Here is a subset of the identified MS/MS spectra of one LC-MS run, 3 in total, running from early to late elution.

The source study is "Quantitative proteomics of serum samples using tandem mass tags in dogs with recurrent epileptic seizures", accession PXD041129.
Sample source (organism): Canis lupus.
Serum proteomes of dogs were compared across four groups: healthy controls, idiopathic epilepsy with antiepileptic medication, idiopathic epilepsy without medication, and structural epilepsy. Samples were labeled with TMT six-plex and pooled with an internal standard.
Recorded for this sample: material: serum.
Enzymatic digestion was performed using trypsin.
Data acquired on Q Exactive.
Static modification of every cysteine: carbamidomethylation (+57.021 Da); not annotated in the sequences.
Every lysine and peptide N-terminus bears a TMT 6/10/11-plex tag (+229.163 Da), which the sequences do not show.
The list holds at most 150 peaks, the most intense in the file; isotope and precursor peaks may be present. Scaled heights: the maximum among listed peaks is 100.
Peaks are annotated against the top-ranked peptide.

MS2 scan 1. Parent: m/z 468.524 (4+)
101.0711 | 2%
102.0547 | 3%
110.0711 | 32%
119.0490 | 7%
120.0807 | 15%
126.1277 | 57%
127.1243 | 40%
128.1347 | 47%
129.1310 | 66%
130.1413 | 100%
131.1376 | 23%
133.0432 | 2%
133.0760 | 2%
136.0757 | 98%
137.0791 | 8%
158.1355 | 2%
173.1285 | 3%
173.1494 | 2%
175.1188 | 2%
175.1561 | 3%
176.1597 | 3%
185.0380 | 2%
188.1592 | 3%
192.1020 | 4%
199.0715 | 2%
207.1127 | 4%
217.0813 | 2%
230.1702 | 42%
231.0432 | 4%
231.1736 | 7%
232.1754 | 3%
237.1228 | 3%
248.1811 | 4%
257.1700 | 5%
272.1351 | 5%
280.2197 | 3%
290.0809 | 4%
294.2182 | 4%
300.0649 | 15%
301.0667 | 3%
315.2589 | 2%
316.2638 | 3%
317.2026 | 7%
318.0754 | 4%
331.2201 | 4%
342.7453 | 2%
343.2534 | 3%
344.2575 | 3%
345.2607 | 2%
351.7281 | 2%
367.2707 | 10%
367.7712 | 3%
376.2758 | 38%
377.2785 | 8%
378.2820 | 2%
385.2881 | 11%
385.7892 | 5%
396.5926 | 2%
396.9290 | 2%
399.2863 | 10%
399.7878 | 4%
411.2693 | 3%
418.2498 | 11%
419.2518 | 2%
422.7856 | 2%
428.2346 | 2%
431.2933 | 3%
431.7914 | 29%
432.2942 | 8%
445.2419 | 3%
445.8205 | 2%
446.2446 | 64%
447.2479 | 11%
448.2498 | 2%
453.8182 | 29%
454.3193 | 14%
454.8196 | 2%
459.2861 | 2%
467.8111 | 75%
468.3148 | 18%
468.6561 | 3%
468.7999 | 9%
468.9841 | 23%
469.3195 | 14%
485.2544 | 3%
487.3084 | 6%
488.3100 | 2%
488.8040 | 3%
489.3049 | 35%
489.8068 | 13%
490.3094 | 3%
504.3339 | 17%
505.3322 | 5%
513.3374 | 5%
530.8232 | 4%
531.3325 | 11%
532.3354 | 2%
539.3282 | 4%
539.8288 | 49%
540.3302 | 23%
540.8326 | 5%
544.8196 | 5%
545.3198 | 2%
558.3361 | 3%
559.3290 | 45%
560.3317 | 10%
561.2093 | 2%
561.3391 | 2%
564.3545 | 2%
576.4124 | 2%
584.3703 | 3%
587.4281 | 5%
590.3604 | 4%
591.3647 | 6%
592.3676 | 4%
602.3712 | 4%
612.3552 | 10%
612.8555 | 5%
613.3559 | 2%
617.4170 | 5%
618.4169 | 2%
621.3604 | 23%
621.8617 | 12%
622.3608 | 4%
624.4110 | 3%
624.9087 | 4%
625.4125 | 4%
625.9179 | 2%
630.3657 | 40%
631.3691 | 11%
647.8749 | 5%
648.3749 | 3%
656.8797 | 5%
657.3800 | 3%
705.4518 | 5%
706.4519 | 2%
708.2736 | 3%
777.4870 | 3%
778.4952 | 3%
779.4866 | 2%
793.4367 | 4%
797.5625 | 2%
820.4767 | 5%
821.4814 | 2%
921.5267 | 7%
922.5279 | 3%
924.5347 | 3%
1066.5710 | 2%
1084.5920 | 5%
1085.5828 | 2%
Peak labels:
m/z 376.2758: y1 +K
m/z 367.2707: y2²⁺ +K
m/z 431.7914: y3²⁺ +E
m/z 489.3049: y4²⁺ +D
m/z 539.8288: y5²⁺ +T
m/z 621.3604: y6²⁺ +Y
m/z 656.8797: y7²⁺ +A
m/z 317.2026: b1 +S
m/z 446.2446: b2 +E
m/z 559.3290: b3 +I
m/z 630.3657: b4 +A
m/z 793.4367: b5 +Y
m/z 422.7856: y3-H2O²⁺
m/z 530.8232: y5-H2O²⁺
m/z 647.8749: y7-H2O²⁺
m/z 428.2346: b2-H2O
m/z 612.3552: b4-H2O
m/z 418.2498: a2
m/z 531.3325: a3
m/z 602.3712: a4
m/z 199.0715: int TD-H2O
m/z 217.0813: int TD
m/z 487.3084: int EK
m/z 102.0547: Imm-E
m/z 136.0757: Imm-Y
m/z 230.1702: intact tag
m/z 126.1277: reporter
m/z 127.1243: reporter
m/z 128.1347: reporter
m/z 129.1310: reporter
m/z 130.1413: reporter
m/z 131.1376: reporter
m/z 137.0791: Imm-Y isotope
m/z 231.1736: intact tag isotope
m/z 232.1754: intact tag 2nd isotope
m/z 367.7712: y2²⁺ isotope
m/z 377.2785: y1 isotope
m/z 378.2820: y1 2nd isotope
m/z 419.2518: a2 isotope
m/z 432.2942: y3²⁺ isotope
m/z 447.2479: b2 isotope
m/z 448.2498: b2 2nd isotope
m/z 488.3100: int EK isotope
m/z 489.8068: y4²⁺ isotope
m/z 490.3094: y4²⁺ 2nd isotope
m/z 532.3354: a3 isotope
m/z 540.3302: y5²⁺ isotope
m/z 540.8326: y5²⁺ 2nd isotope
m/z 560.3317: b3 isotope
m/z 561.3391: b3 2nd isotope
m/z 613.3559: b4-H2O isotope
m/z 621.8617: y6²⁺ isotope
m/z 622.3608: y6²⁺ 2nd isotope
m/z 631.3691: b4 isotope
m/z 648.3749: y7-H2O²⁺ isotope
m/z 657.3800: y7²⁺ isotope
Call: SEIAYTDEKK (0.99)
Monoisotopic mass: 1870.0656 Da

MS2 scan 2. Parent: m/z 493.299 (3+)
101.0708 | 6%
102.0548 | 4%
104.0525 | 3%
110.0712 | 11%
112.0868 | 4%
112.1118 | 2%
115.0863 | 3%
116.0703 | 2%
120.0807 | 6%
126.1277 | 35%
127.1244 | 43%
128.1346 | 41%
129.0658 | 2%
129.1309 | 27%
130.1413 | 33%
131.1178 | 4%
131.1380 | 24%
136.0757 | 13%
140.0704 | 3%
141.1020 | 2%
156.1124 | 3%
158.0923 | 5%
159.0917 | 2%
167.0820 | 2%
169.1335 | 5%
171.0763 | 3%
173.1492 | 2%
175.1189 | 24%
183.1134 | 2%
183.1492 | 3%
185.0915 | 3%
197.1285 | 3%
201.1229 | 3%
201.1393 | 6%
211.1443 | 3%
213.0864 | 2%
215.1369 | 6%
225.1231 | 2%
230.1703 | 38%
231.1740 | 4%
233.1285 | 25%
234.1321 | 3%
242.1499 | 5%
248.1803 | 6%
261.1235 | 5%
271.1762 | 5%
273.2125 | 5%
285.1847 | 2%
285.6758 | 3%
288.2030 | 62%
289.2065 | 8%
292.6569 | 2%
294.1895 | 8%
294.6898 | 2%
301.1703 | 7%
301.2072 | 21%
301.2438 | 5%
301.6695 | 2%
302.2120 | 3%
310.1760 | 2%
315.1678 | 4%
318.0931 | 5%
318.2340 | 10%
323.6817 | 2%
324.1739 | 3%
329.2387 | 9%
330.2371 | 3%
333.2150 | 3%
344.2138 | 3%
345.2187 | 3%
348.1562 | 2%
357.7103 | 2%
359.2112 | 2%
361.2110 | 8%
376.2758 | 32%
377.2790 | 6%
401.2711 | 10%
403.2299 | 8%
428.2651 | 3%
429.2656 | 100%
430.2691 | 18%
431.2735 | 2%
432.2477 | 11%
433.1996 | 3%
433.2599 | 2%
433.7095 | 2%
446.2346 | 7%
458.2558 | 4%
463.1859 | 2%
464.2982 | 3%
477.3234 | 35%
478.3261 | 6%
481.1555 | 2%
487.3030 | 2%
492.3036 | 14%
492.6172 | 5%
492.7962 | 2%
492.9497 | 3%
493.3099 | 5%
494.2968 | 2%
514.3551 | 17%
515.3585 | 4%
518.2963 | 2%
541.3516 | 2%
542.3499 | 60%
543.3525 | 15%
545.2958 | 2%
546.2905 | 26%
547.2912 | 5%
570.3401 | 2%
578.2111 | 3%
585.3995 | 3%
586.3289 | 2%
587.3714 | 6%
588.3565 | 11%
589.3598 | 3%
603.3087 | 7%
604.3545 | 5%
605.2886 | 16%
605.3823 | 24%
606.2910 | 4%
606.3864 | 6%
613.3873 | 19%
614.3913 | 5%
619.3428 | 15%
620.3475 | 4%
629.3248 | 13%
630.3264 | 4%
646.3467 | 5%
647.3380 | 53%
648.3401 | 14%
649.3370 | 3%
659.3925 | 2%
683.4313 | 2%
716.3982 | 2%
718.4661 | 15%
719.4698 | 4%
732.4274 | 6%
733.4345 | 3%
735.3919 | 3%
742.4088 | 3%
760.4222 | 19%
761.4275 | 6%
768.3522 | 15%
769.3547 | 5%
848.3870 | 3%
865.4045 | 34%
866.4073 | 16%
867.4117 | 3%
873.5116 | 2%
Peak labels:
m/z 376.2758: y1 +K
m/z 477.3234: y2 +T
m/z 605.3823: y3 +Q
m/z 718.4661: y4 +I
m/z 361.2110: b1 +M
m/z 432.2477: b2 +A
m/z 546.2905: b3 +N
m/z 647.3380: b4 +T
m/z 760.4222: b5 +I
m/z 873.5116: b6 +I
m/z 587.3714: y3-H2O
m/z 588.3565: y3-NH3
m/z 294.1895: y3-H2O²⁺
m/z 629.3248: b4-H2O
m/z 742.4088: b5-H2O
m/z 333.2150: a1
m/z 518.2963: a3
m/z 619.3428: a4
m/z 732.4274: a5
m/z 101.0708: Imm-Q
m/z 104.0525: Imm-M
m/z 230.1703: intact tag
m/z 126.1277: reporter
m/z 127.1244: reporter
m/z 128.1346: reporter
m/z 129.1309: reporter
m/z 130.1413: reporter
m/z 131.1380: reporter
m/z 231.1740: intact tag isotope
m/z 294.6898: y3-H2O²⁺ isotope
m/z 377.2790: y1 isotope
m/z 478.3261: y2 isotope
m/z 547.2912: b3 isotope
m/z 589.3598: y3-NH3 isotope
m/z 606.3864: y3 isotope
m/z 620.3475: a4 isotope
m/z 630.3264: b4-H2O isotope
m/z 648.3401: b4 isotope
m/z 719.4698: y4 isotope
m/z 733.4345: a5 isotope
m/z 761.4275: b5 isotope
Call: MANTIIQTK (0.99)
Monoisotopic mass: 1476.8740 Da
Probably co-isolated: AQLAPYSDDLR, 3+, precursor 493.27. Ions: y1 175.1189, y2 288.2030, y3 403.2299, b2 429.2656, b3 542.3499, y5 605.2886, b4 613.3873, y6 768.3522, y7 865.4045

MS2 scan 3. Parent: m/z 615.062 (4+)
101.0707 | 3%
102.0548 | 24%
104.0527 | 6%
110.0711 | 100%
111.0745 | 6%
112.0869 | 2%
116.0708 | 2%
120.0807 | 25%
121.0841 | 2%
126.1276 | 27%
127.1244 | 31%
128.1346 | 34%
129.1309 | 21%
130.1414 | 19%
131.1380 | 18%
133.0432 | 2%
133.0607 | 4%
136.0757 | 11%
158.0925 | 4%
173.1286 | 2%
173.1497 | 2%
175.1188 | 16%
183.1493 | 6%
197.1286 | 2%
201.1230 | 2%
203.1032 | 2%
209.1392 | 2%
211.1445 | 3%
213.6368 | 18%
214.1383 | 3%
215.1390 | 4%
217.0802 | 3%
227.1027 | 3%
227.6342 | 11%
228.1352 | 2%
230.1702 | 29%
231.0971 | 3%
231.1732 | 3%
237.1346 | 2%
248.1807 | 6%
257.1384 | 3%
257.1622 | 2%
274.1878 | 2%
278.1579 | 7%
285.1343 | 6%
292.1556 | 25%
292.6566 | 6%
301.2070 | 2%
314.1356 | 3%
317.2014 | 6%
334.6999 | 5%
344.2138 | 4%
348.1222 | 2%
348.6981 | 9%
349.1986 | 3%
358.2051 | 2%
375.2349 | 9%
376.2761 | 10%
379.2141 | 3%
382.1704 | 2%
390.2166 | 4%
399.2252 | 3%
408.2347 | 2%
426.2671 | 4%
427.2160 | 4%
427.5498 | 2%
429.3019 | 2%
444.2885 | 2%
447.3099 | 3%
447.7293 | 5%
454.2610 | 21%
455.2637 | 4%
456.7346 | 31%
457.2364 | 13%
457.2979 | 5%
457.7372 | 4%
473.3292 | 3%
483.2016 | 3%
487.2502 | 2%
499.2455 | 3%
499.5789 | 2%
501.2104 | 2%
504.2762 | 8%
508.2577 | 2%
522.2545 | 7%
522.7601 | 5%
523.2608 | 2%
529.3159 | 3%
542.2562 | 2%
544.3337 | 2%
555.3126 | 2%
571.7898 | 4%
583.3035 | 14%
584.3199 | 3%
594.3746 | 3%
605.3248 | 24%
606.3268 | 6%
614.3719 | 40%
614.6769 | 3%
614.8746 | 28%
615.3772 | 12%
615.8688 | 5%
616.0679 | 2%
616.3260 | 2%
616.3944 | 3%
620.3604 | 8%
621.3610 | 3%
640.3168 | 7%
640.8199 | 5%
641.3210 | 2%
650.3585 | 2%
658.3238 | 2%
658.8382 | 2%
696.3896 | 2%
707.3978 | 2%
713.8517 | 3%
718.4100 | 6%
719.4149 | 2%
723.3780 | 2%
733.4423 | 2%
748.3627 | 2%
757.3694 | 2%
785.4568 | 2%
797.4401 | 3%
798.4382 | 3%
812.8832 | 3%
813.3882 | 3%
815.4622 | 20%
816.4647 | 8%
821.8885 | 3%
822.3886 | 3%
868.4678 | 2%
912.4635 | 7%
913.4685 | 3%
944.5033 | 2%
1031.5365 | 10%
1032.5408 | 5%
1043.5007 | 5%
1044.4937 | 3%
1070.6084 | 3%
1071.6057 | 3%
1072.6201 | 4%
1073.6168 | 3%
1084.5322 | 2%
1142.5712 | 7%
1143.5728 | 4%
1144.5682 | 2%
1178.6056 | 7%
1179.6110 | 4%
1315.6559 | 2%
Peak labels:
m/z 175.1188: y1 +R
m/z 274.1878: y2 +V
m/z 375.2349: y3 +T
m/z 504.2762: y4 +E
m/z 605.3248: y5 +T
m/z 718.4100: y6 +L
m/z 815.4622: y7 +P
m/z 408.2347: y7²⁺
m/z 944.5033: y8 +E
m/z 1031.5365: y9 +S
m/z 1178.6056: y10 +F
m/z 1315.6559: y11 +H
m/z 317.2014: b1 +S
m/z 454.2610: b2 +H
m/z 227.6342: b2²⁺
m/z 583.3035: b3 +E
m/z 292.1556: b3²⁺
m/z 696.3896: b4 +L
m/z 348.6981: b4²⁺
m/z 797.4401: b5 +T
m/z 399.2252: b5²⁺
m/z 912.4635: b6 +D
m/z 456.7346: b6²⁺
m/z 1043.5007: b7 +M
m/z 522.2545: b7²⁺
m/z 1142.5712: b8 +V
m/z 571.7898: b8²⁺
m/z 640.3168: b9²⁺ +H
m/z 427.2160: b9³⁺
m/z 713.8517: b10²⁺ +F
m/z 757.3694: b11²⁺ +S
m/z 821.8885: b12²⁺ +E
m/z 158.0925: y1-NH3
m/z 257.1622: y2-NH3
m/z 358.2051: y3-NH3
m/z 487.2502: y4-NH3
m/z 390.2166: b5-H2O²⁺
m/z 447.7293: b6-H2O²⁺
m/z 748.3627: b11-H2O²⁺
m/z 812.8832: b12-H2O²⁺
m/z 426.2671: a2
m/z 555.3126: a3
m/z 173.1286: int TV-CO
m/z 183.1493: int PL-CO
m/z 197.1286: int LT-H2O
m/z 201.1230: int TV
m/z 203.1032: int TE-CO
m/z 209.1392: int VH-CO
m/z 211.1445: int PL
m/z 215.1390: int LT
m/z 217.0802: int TD
m/z 227.1027: int EP
m/z 231.0971: int TE
m/z 237.1346: int VH
m/z 257.1384: int HF-CO
m/z 285.1343: int HF
m/z 314.1356: int SEP
m/z 348.1222: int TDM
m/z 483.2016: int DMVH
m/z 501.2104: int HFSE
m/z 102.0548: Imm-E
m/z 104.0527: Imm-M
m/z 110.0711: Imm-H
m/z 112.0869: Imm-R-NH3
m/z 120.0807: Imm-F
m/z 230.1702: intact tag
m/z 126.1276: reporter
m/z 127.1244: reporter
m/z 128.1346: reporter
m/z 129.1309: reporter
m/z 130.1414: reporter
m/z 131.1380: reporter
m/z 111.0745: Imm-H isotope
m/z 121.0841: Imm-F isotope
m/z 228.1352: b2²⁺ isotope
m/z 231.1732: intact tag isotope
m/z 292.6566: b3²⁺ isotope
m/z 349.1986: b4²⁺ isotope
m/z 427.5498: b9³⁺ isotope
m/z 455.2637: b2 isotope
m/z 457.2364: b6²⁺ isotope
m/z 457.7372: b6²⁺ 2nd isotope
m/z 522.7601: b7²⁺ isotope
m/z 523.2608: b7²⁺ 2nd isotope
m/z 606.3268: y5 isotope
m/z 640.8199: b9²⁺ isotope
m/z 641.3210: b9²⁺ 2nd isotope
m/z 719.4149: y6 isotope
m/z 798.4382: b5 isotope
m/z 813.3882: b12-H2O²⁺ isotope
m/z 816.4647: y7 isotope
m/z 822.3886: b12²⁺ isotope
m/z 913.4685: b6 isotope
m/z 1032.5408: y9 isotope
m/z 1143.5728: b8 isotope
m/z 1144.5682: b8 2nd isotope
m/z 1179.6110: y10 isotope
Call: SHELTDMVHFSEPLTETVR (0.99)
Monoisotopic mass: 2456.2209 Da